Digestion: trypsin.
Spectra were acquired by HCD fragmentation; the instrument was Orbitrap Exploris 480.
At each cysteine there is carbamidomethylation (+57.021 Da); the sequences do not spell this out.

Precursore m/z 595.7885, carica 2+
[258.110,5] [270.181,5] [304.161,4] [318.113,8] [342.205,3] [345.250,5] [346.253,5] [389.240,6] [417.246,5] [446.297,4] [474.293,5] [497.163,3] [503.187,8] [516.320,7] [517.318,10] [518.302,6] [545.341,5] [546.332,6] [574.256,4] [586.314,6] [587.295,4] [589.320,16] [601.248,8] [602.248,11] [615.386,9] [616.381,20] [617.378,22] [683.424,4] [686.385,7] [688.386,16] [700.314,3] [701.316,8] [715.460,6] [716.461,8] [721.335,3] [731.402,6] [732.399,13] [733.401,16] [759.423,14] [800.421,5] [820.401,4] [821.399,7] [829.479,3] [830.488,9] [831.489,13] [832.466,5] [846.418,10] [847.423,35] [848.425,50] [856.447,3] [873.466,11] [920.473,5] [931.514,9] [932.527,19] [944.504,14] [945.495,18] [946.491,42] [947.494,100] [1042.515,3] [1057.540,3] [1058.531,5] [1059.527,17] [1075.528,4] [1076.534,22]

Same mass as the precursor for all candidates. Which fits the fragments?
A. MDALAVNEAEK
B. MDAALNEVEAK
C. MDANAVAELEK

C
Series b and y, matched ions: 4 for A, 4 for B and 9 for C.

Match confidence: 99%
Explained peaks:
| m/z | ion |
|---|---|
| 318.113 | b(3) |
| 389.240 | y(3) |
| 503.187 | b(5) |
| 589.320 | y(5) |
| 688.386 | y(6) |
| 759.423 | y(7) |
| 856.447 | y(8)-17 |
| 873.466 | y(8) |
| 944.504 | y(9) |
| 1042.515 | y(10)-17 |
| 1059.527 | y(10) |
Probably co-isolated: LEVDDAAEVVK (2+, m/z 594.31): b(3) 342.205, y(3) 345.250, y(4) 474.293, y(8) 846.418